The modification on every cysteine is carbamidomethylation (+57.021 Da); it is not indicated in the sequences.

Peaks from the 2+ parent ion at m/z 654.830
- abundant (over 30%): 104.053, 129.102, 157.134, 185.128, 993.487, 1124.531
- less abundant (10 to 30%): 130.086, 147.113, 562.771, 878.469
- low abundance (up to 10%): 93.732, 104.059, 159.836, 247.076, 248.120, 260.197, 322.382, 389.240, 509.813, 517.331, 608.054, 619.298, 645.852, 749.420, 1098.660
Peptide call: ALMDETMKELK (0.99)
Molecular formula: C55H97N13O19S2
Monoisotopic mass: 1307.6465 Da
Backbone bonds with an ion: 8 of 10
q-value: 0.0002
Protein match: Apolipoprotein E (APOE, P02649)
Location: 80-90
Taxon: Homo sapiens
Residues whose order the peaks leave open: A1-L2, T6-M7
Fragment assignments: 104.053: M immonium; 129.102: y1-H2O; 130.086: y1-NH3; 147.113: y1; 157.134: a2; 185.128: b2; 247.076: internal MD; 260.197: y2; 389.240: y3; 517.331: y4; 562.771: y9^2+; 749.420: y6; 878.469: y7; 993.487: y8; 1124.531: y9

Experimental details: This sample is of Homo sapiens origin. Conditions of this sample: material: cerebrospinal fluid. The enzyme used for digestion was trypsin. Spectra from Q Exactive. The software merged each recognised isotope cluster into one peak at charge 1.